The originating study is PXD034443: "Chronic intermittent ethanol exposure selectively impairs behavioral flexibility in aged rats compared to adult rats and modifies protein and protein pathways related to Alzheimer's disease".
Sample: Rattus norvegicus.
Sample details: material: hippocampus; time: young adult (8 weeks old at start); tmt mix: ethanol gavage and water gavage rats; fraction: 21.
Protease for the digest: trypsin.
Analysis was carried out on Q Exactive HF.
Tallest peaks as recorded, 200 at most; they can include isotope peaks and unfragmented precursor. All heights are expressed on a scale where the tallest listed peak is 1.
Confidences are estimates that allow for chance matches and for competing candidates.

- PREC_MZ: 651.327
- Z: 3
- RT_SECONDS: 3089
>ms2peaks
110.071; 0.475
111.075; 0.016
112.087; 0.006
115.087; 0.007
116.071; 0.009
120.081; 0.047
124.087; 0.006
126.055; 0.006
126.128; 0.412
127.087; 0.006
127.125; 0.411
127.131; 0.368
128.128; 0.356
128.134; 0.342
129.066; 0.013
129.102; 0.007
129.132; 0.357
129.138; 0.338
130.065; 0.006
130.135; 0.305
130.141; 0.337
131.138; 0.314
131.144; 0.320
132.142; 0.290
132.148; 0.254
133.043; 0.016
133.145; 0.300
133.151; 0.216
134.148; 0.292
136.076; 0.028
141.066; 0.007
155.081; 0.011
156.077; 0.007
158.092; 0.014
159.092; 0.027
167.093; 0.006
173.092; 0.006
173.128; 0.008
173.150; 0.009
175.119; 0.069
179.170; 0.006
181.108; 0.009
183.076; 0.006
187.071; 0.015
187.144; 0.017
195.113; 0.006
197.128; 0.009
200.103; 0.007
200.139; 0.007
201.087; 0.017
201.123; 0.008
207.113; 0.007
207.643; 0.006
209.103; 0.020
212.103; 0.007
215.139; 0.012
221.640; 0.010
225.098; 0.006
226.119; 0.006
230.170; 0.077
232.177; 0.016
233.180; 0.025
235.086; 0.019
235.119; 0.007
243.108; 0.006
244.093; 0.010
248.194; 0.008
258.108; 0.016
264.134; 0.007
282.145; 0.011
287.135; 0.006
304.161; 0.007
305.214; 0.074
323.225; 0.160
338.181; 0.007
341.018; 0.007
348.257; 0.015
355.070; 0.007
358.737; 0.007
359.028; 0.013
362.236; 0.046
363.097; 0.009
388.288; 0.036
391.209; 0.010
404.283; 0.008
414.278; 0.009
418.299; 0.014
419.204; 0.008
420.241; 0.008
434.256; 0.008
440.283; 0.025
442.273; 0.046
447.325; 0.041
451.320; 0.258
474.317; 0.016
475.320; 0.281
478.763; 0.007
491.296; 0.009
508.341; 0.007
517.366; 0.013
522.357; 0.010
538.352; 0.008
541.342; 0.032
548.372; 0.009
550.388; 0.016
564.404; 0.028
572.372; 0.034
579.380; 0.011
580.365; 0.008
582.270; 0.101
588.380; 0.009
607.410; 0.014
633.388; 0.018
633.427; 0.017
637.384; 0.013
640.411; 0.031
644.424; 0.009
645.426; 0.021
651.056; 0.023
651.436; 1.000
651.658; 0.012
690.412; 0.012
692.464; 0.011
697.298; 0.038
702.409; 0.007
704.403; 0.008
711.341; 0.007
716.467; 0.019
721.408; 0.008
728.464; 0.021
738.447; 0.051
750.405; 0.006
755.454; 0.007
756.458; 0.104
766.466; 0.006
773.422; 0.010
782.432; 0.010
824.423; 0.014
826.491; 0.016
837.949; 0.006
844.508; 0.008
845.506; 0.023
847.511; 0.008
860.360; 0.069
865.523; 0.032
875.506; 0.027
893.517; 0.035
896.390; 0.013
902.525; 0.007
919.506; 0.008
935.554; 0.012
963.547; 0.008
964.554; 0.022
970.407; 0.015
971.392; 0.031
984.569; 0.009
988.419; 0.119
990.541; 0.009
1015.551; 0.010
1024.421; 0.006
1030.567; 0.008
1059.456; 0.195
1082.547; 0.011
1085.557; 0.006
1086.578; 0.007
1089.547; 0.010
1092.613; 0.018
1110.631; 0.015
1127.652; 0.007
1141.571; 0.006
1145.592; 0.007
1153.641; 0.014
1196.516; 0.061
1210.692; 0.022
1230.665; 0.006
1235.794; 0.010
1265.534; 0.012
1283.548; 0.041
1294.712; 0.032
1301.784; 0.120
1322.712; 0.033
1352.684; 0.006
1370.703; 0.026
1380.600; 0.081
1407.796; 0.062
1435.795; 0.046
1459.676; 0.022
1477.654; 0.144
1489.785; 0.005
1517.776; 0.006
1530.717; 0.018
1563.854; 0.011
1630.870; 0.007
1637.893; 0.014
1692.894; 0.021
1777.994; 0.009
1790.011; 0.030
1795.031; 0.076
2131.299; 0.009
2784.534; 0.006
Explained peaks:
* 110.071 = imm(H)
* 111.075 = imm(H) M+1
* 112.087 = imm(R-NH3)
* 120.081 = imm(F)
* 126.128 = reporter
* 127.125 = reporter
* 127.131 = reporter
* 128.128 = reporter
* 128.134 = reporter
* 129.132 = reporter
* 129.138 = reporter
* 130.135 = reporter
* 130.141 = reporter
* 131.138 = reporter
* 131.144 = reporter
* 132.142 = reporter
* 132.148 = reporter
* 133.145 = reporter
* 133.151 = reporter
* 134.148 = reporter
* 136.076 = imm(Y)
* 158.092 = y1-NH3
* 175.119 = y1
* 181.108 = internal HA-CO
* 195.113 = internal PP
* 200.103 = internal AQ
* 209.103 = internal HA
* 225.098 = internal SH
* 264.134 = internal PPS-H2O
* 282.145 = internal PPS
* 287.135 = y2-NH3
* 304.161 = y2
* 305.214 = whole tag
* 362.236 = b1
* 419.204 = internal PPSH
* 447.325 = a2
* 475.320 = b2
* 572.372 = b3
* 582.270 = y4
* 697.298 = y5
* 728.464 = a5
* 738.447 = b5-H2O
* 756.458 = b5
* 860.360 = y6
* 865.523 = a6
* 875.506 = b6-H2O
* 893.517 = b6
* 964.554 = b7
* 970.407 = y7-H2O
* 971.392 = y7-NH3
* 988.419 = y7
* 1059.456 = y8
* 1092.613 = b8
* 1196.516 = y9
* 1265.534 = y10-H2O
* 1283.548 = y10
* 1352.684 = b10-H2O
* 1370.703 = b10
* 1380.600 = y11
* 1477.654 = y12
* 1489.785 = a11
* 1517.776 = b11
ID: [+304.2071]-GLPPSHAQYDFMER (almost certain)
Theoretical neutral mass: 1950.9583 Da | Explained intensity: 69% | Cleavages seen: 13 of 13 | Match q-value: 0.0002 | Protein's organism: Rattus norvegicus | Order taken from the database: none
Apparently also in the isolation window: [+304.2071]-GAVTGHEEC[+57.0215]VDALLQHGAK[+304.2071], charge 4, m/z 650.85; its peaks: y1 451.320, y2 522.357, y3 579.380, b4 633.388, b5 690.412, b8 1085.557, b11 1459.676, b12 1530.717